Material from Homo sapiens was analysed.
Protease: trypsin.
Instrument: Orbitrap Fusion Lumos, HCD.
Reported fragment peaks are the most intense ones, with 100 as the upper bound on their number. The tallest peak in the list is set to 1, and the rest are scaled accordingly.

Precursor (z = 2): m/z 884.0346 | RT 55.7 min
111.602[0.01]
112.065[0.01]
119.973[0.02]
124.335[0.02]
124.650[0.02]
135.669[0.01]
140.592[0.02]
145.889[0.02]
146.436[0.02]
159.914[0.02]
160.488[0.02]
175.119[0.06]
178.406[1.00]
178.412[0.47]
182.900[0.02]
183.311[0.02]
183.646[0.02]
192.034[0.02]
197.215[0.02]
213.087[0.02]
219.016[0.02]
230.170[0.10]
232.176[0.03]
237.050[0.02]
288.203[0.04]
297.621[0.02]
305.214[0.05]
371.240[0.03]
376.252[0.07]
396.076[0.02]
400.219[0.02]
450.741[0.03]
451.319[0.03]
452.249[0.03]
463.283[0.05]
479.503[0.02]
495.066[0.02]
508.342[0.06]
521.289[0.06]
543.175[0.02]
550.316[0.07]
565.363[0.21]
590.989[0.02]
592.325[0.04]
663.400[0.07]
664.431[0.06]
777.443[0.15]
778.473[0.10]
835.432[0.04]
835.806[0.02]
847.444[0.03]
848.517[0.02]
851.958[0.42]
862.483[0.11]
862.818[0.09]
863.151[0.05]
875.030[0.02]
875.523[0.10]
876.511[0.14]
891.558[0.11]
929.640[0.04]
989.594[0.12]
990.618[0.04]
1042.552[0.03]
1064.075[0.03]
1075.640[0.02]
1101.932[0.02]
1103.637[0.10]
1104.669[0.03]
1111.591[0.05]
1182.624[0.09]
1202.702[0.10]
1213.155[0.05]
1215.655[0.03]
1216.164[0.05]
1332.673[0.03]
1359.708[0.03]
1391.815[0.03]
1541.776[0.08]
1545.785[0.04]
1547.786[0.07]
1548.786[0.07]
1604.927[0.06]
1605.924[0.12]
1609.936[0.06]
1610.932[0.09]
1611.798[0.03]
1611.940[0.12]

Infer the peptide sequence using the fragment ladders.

Taking the precursor at m/z 884.0346 with its charge of 2+, we get a neutral mass of 1766.055 Da.

We read the y series from the C-terminus, starting from water plus a proton (19.018):
y1 451.319: +432.301 = K(+304.21)
y2 508.342: +57.023 = G
y3 565.363: +57.021 = G
y4 664.431: +99.068 = V
y5 778.473: +114.042 = N
y6 891.558: +113.085 = L/I
y7 990.618: +99.060 = V
y8 1104.669: +114.051 = N
y 1391.815: +287.146 = a gap consistent with M + R, or T + W
Taking the last y ion from MH+ leaves 375.25 = A with the terminal +304.21

b series, N-terminal residue first, counted from a proton (1.007):
b1 376.252: +375.245 = A with the terminal +304.21
b2 463.283: +87.031 = S
b3 550.316: +87.033 = S
b4 663.400: +113.084 = L/I
b5 777.443: +114.043 = N
b6 876.511: +99.068 = V
b7 989.594: +113.083 = L/I
b8 1103.637: +114.043 = N
b9 1202.702: +99.065 = V
(MH+ - H2O) less the final b ion: 546.35 = a gap consistent with K(+304.21) + N

The peptide comes out as (+304.21)-ASSLNVLNVGGK(+304.21), calculated mass 1766.055 Da. The masses do not tell L from I, so that choice is not read from the ladders.

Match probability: 99%
Annotation: {"305.214": "cleaved tag", "376.252": "b1", "451.319": "y1", "463.283": "b2", "508.342": "y2", "550.316": "b3", "565.363": "y3", "663.400": "b4", "664.431": "y4", "777.443": "b5", "778.473": "y5", "848.517": "a6", "875.030": "precursor-H2O²⁺", "875.523": "precursor-NH3²⁺", "876.511": "b6", "891.558": "y6", "989.594": "b7", "990.618": "y7", "1075.640": "a8", "1103.637": "b8", "1104.669": "y8", "1202.702": "b9", "1391.815": "y11"}